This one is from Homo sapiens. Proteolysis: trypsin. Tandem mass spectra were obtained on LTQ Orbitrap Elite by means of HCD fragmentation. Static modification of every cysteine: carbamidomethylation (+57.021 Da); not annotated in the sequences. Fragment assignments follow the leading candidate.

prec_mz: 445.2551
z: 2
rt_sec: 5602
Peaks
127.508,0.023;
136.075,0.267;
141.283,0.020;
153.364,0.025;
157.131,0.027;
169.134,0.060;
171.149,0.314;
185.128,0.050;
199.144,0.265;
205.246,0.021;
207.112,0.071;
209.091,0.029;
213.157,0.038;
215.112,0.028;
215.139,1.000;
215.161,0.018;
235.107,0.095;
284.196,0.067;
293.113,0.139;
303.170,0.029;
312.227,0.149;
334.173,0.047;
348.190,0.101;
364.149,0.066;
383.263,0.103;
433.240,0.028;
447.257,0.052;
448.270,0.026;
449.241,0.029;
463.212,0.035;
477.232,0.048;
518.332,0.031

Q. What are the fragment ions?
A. 215.139 = y2; 171.149 = a2; 136.075 = imm(Y); 199.144 = b2; 312.227 = b3; 293.113 = internal-YE; 383.263 = b4; 348.190 = internal-LAY; 235.107 = internal-AY; 207.112 = internal-AY-CO; 284.196 = internal-VLA; 364.149 = internal-AYE; 447.257 = internal-VLAY; 185.128 = internal-LA; 477.232 = internal-LAYE

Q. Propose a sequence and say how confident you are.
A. VVLAYEPV, 90%

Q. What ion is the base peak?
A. m/z 215.139: y2, the last 2 residues (PV), charge 1+.